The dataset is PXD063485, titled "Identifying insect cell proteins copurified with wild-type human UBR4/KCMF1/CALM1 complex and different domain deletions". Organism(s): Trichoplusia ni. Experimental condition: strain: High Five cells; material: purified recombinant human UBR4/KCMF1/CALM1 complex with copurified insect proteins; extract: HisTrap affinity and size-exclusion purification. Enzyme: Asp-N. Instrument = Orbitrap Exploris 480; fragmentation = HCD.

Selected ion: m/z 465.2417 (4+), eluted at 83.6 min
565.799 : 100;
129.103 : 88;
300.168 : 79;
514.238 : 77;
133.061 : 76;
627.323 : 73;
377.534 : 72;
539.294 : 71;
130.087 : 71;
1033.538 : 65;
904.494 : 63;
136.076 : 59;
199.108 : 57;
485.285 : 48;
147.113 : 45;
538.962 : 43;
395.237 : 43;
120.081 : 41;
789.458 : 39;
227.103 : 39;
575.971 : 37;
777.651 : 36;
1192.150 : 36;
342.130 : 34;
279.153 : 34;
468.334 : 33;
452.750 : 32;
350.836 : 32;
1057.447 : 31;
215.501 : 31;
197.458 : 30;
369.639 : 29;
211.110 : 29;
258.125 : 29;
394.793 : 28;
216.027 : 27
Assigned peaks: 147.113 [y1] | 395.237 [y6 2+] | 904.494 [y7] | 452.750 [y7 2+] | 1033.538 [y8] | 565.799 [y9 2+] | 377.534 [y9 3+] | 538.962 [y13 3+] | 514.238 [b4] | 627.323 [b5] | 129.103 [y1-H2O] | 130.087 [y1-NH3] | 199.108 [int(TP)] | 227.103 [int(PE)] | 342.130 [int(PED)] | 485.285 [int(NRLT)] | 539.294 [y13 3+ M+1]
Proposed peptide: DQNRLTPEDIERMIK - 99%
Calculated mass: 1856.9414 Da; Precursor mass error: -2.0 ppm; Bonds covered: 8 of 14; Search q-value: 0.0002; Precursor neutral mass: 1856.938 Da; Order not shown by the fragments: D1-Q2, N3-R4, I10-I14